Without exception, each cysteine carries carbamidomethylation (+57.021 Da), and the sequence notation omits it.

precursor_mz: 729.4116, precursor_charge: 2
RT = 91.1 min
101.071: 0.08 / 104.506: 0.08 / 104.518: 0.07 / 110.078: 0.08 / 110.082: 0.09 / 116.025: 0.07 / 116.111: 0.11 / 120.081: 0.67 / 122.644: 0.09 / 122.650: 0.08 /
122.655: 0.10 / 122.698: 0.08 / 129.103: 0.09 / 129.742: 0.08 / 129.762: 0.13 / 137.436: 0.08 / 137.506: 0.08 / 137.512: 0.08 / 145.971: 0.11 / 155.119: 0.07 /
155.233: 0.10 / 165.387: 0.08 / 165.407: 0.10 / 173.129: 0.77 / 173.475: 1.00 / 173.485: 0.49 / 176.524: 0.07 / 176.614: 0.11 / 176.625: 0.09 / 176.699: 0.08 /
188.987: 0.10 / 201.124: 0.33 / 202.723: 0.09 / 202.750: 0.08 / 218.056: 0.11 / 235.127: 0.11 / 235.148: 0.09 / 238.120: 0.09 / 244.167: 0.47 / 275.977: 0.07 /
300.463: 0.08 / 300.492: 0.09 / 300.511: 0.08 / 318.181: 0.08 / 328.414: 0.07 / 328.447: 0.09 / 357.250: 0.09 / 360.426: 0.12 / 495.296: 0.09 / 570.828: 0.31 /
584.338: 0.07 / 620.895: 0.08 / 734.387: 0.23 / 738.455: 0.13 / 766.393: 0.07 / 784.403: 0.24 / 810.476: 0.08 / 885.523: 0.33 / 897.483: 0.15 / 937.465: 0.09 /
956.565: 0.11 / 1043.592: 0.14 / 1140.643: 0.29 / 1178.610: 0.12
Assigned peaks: 244.167 = y2 +PK | 357.250 = y3 +I | 738.455 = y7 | 885.523 = y8 +F | 956.565 = y9 +A | 1043.592 = y10 +S | 1140.643 = y11 +P | 570.828 = y11^2 | 318.181 = b3 +LGF | 129.103 = y1-18 | 101.071 = Imm-Q | 120.081 = Imm-F
Rank 1: LGFPSAFGPQVIPK
Est. probability: 0.99
PTMs: none
Error: +0.6 ppm
Intensity explained: 28%
Cleavages seen: 7 of 13
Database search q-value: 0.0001
From protein: Riboflavin synthase (ribE, Q72CT3)
Organism: Nitratidesulfovibrio vulgaris
Observed mass: 1456.809 Da

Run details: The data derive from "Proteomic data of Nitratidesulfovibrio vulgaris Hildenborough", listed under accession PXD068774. The sample was prepared from Nitratidesulfovibrio vulgaris str. Hildenborough. Sample conditions: strain: Hildenborough DSM 644; material: whole cell pellet; treatment: no sulfamethoxazole; dose: 0 µM; medium: hydrogen, acetate, sulfate; time: day 31, late stationary phase; extract: tryptic digest of crude extract. Protease: trypsin. Fragmentation by HCD; spectra measured on Orbitrap Fusion.